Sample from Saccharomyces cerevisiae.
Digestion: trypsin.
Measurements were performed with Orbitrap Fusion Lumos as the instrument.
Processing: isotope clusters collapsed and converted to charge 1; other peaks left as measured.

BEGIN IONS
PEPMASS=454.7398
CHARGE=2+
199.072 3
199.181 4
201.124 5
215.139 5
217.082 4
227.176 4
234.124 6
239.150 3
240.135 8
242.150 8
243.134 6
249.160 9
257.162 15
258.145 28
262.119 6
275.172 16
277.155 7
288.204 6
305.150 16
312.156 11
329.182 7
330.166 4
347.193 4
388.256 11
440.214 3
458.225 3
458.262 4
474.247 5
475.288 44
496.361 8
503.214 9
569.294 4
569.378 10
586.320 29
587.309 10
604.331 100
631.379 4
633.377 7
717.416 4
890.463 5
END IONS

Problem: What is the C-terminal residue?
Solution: Residue: lysine (K).

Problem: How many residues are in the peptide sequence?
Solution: Residues: 7.

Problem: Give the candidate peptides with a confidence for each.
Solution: [Formyl]-YIESLQK
Confidence in the match: 0.85

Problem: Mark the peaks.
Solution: 199.07 (int(ES-H2O)); 201.12 (int(SL)); 215.14 (int(IE-CO)); 217.08 (int(ES)); 242.15 (int(LQ)); 243.13 (int(IE)); 257.16 (y2-H2O); 258.15 (y2-NH3); 275.17 (y2); 277.16 (a2); 305.15 (b2); 312.16 (int(IES-H2O)); 329.18 (int(SLQ)); 330.17 (int(IES)); 388.26 (y3); 458.23 (int(ESLQ)); 458.26 (y4-NH3); 475.29 (y4); 503.21 (b4-H2O); 586.32 (y5-H2O); 587.31 (y5-NH3); 604.33 (y5); 717.42 (y6)